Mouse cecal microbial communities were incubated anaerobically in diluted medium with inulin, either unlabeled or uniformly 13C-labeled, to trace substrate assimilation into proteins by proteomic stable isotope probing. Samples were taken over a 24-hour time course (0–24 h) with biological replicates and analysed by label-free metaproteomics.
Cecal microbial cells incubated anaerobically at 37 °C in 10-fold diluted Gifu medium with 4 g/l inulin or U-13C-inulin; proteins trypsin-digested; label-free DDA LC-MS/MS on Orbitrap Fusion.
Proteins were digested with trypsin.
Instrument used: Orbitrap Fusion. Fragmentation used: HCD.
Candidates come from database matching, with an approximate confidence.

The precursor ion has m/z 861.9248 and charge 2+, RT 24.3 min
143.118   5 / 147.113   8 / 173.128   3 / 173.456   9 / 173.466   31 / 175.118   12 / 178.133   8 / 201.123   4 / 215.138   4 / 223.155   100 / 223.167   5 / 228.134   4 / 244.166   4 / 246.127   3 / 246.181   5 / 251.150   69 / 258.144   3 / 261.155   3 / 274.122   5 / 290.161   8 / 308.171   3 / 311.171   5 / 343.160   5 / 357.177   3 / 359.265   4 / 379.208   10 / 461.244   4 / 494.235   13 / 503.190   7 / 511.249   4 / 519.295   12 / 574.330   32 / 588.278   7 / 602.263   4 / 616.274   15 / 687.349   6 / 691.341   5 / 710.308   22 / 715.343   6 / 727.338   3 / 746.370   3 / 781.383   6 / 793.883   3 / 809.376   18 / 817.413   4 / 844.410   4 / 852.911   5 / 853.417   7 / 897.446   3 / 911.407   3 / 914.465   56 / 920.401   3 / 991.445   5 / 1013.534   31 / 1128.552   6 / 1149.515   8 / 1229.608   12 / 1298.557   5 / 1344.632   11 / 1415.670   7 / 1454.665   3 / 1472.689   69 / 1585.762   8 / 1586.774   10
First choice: HIGADTDVPAGDIGTGAR
Conf.: 99%
Mods: none | Molecular formula: C71H115N23O27 | Calculated mass: 1721.8333 Da | Mass error: +1.0 ppm | Order not fixed by the main ion series: G11-D12, G14-A17
Fragment ions: {"y1": 175.118, "a2": 223.155, "b2": 251.150, "b3-H2O": 290.161, "b3": 308.171, "int. GDIG": 343.160, "int. IGAD": 357.177, "b4": 379.208, "y5": 461.244, "b5": 494.235, "int. PAGDIG": 511.249, "y6": 574.330, "b7": 710.308, "y8": 746.370, "a8": 781.383, "b8": 809.376, "y9": 817.413, "precursor-H2O++": 852.911, "precursor-H2O++ isotope": 853.417, "y10-NH3": 897.446, "y10": 914.465, "y11": 1013.534, "y12": 1128.552, "b12": 1149.515, "y13": 1229.608, "y14": 1344.632, "y15": 1415.670, "y16": 1472.689, "y17": 1585.762, "y17 isotope": 1586.774}